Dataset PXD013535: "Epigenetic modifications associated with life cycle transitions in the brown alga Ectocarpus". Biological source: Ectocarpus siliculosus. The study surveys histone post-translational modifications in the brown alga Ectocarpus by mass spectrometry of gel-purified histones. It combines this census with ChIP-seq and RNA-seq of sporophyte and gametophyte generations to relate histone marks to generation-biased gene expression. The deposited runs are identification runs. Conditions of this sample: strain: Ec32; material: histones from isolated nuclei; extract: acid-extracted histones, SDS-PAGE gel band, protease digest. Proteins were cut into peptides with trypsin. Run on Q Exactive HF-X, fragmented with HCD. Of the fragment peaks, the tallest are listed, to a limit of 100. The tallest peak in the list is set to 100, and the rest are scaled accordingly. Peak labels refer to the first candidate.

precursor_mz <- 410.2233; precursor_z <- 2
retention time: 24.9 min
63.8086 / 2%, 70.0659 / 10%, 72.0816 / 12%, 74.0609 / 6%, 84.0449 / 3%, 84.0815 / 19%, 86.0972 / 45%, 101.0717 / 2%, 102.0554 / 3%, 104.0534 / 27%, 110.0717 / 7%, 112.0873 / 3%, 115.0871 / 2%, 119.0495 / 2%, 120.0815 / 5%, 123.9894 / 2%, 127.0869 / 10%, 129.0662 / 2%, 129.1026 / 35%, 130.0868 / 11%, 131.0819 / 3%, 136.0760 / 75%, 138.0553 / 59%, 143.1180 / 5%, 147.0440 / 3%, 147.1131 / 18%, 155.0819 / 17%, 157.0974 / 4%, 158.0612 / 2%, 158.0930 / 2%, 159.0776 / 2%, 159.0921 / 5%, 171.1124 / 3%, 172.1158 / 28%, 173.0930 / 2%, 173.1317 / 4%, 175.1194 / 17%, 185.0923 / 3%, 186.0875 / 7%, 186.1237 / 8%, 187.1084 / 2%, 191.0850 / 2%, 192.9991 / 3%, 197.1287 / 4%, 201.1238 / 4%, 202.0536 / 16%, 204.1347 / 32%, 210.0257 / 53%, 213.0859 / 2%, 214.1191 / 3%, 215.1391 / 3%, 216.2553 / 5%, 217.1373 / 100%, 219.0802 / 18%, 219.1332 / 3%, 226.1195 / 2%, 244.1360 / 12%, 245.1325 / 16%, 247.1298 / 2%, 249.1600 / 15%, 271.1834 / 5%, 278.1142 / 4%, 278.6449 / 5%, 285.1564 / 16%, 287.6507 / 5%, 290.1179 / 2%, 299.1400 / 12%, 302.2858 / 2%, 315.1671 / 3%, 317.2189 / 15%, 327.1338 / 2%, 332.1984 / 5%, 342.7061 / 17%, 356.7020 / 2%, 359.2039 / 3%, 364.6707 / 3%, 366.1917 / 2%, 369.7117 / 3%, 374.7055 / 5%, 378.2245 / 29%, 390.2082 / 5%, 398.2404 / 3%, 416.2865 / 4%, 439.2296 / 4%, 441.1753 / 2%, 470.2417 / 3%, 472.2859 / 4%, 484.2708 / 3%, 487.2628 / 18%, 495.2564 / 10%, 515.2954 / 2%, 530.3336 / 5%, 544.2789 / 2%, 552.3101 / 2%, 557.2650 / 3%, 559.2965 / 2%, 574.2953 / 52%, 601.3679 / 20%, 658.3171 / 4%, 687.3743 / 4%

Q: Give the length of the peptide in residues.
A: A total of 8 residues.

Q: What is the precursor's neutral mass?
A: The calculation (m/z − 1.00728) × 2 returns 818.432 Da.

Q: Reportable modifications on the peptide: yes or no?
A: Yes, record oxidation on M2.

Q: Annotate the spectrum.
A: 147.1131 = y1+ | 204.1347 = y2+ | 317.2189 = y3+ | 416.2865 = y4+ | 530.3336 = y5+ | 601.3679 = y6+ | 374.7055 = y7++ | 219.0802 = b2+ | 290.1179 = b3+ | 129.1026 = y1-H2O+ | 130.0868 = y1-NH3+ | 186.1237 = y2-H2O+ | 187.1084 = y2-NH3+ | 342.7061 = y7-CH4SO++ | 366.1917 = y7-NH3++ | 155.0819 = b2-CH4SO+ | 226.1195 = b3-CH4SO+ | 439.2296 = b5-CH4SO+ | 191.0850 = a2+ | 378.2245 = precursor-CH4SO++ | 285.1564 = ANV internal | 398.2404 = ANVL internal | 72.0816 = immonium V | 84.0815 = immonium K-NH3 | 86.0972 = immonium L/I | 104.0534 = immonium M

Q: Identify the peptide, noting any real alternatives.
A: {"AM(ox)ANVLGK": 0.99}